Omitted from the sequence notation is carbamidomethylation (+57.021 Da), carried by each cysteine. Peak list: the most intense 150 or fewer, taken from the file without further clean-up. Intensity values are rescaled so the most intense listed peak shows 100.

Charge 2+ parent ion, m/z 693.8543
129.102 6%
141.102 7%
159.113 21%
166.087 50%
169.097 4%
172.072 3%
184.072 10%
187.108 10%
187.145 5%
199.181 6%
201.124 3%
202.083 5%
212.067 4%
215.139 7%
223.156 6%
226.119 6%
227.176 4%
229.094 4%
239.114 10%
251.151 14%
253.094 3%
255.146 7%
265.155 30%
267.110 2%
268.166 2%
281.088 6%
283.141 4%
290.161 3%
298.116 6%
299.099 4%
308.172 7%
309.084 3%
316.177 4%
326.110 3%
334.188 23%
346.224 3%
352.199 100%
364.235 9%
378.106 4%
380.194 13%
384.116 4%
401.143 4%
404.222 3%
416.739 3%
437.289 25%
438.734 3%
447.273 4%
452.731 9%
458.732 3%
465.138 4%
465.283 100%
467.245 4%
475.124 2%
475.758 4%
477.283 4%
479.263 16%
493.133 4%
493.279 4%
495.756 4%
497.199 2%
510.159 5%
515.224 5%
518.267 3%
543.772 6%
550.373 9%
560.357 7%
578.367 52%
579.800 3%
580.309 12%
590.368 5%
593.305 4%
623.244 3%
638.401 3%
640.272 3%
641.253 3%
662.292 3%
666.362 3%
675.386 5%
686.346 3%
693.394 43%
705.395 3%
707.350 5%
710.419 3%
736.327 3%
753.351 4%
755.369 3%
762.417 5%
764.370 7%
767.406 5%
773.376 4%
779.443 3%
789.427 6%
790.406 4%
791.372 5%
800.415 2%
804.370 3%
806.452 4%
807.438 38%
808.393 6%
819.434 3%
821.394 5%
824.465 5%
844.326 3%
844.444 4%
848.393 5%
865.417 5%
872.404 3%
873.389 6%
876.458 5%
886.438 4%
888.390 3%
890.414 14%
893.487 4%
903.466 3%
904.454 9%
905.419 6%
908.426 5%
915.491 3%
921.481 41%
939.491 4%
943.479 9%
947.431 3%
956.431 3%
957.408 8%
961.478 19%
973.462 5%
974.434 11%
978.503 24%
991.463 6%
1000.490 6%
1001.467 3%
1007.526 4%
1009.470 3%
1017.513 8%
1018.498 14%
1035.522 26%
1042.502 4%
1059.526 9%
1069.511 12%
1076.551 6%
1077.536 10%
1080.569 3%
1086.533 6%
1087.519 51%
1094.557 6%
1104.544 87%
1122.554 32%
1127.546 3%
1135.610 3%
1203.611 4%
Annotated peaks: 159.113 internal-SV-CO | 166.087 y1 | 169.097 internal-SV-H2O | 172.072 internal-NG | 184.072 internal-GGS-H2O | 187.108 internal-SV | 187.145 a2 | 199.181 internal-LI-CO | 202.083 internal-GGS | 215.139 b2 | 223.156 internal-HL-CO | 227.176 internal-LI | 229.094 internal-NN | 239.114 internal-TH | 251.151 internal-HL | 265.155 y2 | 334.188 b3-H2O | 352.199 b3 | 364.235 internal-HLI | 401.143 internal-DNNG | 404.222 b7++ | 437.289 a4 | 447.273 b4-H2O | 452.731 b8-NH3++ | 465.283 b4 | 479.263 internal-HLID | 518.267 b10++ | 550.373 a5 | 560.357 b5-H2O | 578.367 b5 | 675.386 b6-H2O | 779.443 a7 | 789.427 b7-H2O | 790.406 b7-NH3 | 807.438 b7 | 893.487 a8 | 903.466 b8-H2O | 904.454 b8-NH3 | 921.481 b8 | 961.478 b9-NH3 | 978.503 b9 | 1007.526 a10 | 1017.513 b10-H2O | 1018.498 b10-NH3 | 1035.522 b10 | 1094.557 a11 | 1104.544 b11-H2O | 1122.554 b11 | 1203.611 b12-H2O
Shortlist: {"ITHLIDNNGGSVF": "99%"}
PTMs: none; Mass error: +0.1 ppm; Matched intensity: 62%; Neutral mass: 1385.694 Da

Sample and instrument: Origin (species): Caenorhabditis elegans. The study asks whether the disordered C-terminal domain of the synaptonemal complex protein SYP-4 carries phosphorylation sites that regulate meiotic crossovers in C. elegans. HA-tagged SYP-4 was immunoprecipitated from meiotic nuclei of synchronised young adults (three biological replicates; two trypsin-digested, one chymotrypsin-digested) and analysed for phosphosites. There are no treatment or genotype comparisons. Experimental condition: strain: syp-4::ha(ie29); gfp::cosa-1(meIs8); genotype: HA-tagged SYP-4, GFP-tagged COSA-1; material: meiotic nuclei from germline; time: young adult (48 hours after L1); medium: peptone-enriched nematode growth medium with E. coli OP50; treatment: bait: anti-HA antibody (SYP-4::HA); extract: anti-HA immunoprecipitation, in-gel digestion. Peptides were produced with chymotrypsin as the protease.